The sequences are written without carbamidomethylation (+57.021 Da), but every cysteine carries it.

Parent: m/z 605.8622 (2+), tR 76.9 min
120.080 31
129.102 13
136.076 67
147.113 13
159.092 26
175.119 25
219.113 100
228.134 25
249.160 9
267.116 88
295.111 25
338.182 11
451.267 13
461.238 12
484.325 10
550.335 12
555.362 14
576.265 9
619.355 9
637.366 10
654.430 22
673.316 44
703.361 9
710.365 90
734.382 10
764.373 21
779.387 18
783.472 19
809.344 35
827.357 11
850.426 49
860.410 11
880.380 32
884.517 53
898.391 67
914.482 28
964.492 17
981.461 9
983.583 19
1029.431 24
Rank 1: LNVTEVAPVLR
Certainty: 99%
Mods: none
Monoisotopic mass: 1209.7081 Da
Matched intensity: 25%
Backbone bonds with an ion: 7 of 10
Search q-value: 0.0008
Ions assigned:
120.080 31 unknown
129.102 13 unknown
136.076 67 unknown
147.113 13 unknown
159.092 26 unknown
175.119 25 y1
219.113 100 unknown
228.134 25 b2
249.160 9 unknown
267.116 88 unknown
295.111 25 unknown
338.182 11 unknown
451.267 13 unknown
461.238 12 unknown
484.325 10 y4
550.335 12 unknown
555.362 14 y5
576.265 9 unknown
619.355 9 unknown
637.366 10 unknown
654.430 22 y6
673.316 44 unknown
703.361 9 unknown
710.365 90 b7-NH3
734.382 10 unknown
764.373 21 unknown
779.387 18 unknown
783.472 19 y7
809.344 35 unknown
827.357 11 unknown
850.426 49 unknown
860.410 11 unknown
880.380 32 unknown
884.517 53 y8
898.391 67 unknown
914.482 28 unknown
964.492 17 unknown
981.461 9 unknown
983.583 19 y9
1029.431 24 unknown

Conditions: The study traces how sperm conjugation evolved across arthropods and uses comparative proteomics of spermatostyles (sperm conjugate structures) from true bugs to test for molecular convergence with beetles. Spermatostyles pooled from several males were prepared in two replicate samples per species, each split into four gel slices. Conditions of this sample: organism: Cuerna striata; material: spermatostyles (pooled from several males); extract: SDS-PAGE gel slice, in-gel tryptic digest; fraction: gel slice 3. Proteolysis was carried out with trypsin. The instrument used was Orbitrap Fusion Lumos.